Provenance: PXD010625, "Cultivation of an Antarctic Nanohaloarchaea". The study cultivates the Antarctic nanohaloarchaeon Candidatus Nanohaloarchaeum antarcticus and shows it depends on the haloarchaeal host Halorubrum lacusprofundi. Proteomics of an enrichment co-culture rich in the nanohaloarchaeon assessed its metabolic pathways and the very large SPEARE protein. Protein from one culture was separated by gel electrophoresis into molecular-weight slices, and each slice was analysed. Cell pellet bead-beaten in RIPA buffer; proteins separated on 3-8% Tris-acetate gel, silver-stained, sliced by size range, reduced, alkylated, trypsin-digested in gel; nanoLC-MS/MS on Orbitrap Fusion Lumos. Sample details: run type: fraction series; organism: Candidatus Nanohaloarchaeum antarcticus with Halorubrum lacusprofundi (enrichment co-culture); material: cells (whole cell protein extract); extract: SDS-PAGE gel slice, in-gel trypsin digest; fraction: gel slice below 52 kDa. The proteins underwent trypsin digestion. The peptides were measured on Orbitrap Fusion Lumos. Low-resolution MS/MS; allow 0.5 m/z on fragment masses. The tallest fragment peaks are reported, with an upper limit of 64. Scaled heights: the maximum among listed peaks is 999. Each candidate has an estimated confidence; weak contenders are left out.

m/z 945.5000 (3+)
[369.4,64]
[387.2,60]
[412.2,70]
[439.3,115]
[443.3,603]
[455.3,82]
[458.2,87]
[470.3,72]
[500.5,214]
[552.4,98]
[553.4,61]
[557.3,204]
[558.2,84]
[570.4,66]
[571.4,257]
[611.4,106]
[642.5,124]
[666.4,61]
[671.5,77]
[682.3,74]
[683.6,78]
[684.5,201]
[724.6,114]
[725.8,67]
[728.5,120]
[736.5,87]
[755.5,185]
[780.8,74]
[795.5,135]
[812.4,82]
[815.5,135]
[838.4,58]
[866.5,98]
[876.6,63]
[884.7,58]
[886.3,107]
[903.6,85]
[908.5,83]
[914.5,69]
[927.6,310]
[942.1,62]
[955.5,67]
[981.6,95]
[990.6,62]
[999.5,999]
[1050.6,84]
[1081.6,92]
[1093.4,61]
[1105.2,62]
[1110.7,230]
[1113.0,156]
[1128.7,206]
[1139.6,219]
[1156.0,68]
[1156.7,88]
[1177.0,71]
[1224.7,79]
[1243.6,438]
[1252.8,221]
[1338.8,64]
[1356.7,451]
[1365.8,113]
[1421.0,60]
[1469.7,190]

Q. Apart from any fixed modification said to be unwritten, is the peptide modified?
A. No modification to report.

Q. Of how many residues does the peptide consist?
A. 29 residues long.

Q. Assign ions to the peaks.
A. y5 443.3 | y7 671.5 | y8 728.5 | y9 815.5 | y11 999.5 | y12 1128.7 | y13 1243.6 | y14 1356.7 | y15 1469.7 | b4 369.4 | b6 571.4 | b7 684.5 | b8 755.5 | b10 927.6 | b12 1139.6 | b13 1252.8 | b14 1365.8 | b14++ 683.6 | y11-H2O 981.6 | y14-H2O 1338.8 | b7-H2O 666.4 | y11++ or b5 500.5

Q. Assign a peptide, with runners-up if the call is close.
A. LALAMALAGDPDLLILDEPSSGLDPAGAK
Probability: 99%

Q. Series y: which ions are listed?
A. y5, y7, y8, y9, y11, y12, y13, y14 and y15.

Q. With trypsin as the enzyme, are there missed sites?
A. Count: 0.

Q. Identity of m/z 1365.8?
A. Ion: b14. m/z: 1365.8. Corresponds to the first 14 residues (LALAMALAGDPDLL), charge 1+.

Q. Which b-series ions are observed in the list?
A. b4, b6, b7, b8, b10, b12, b13 and b14.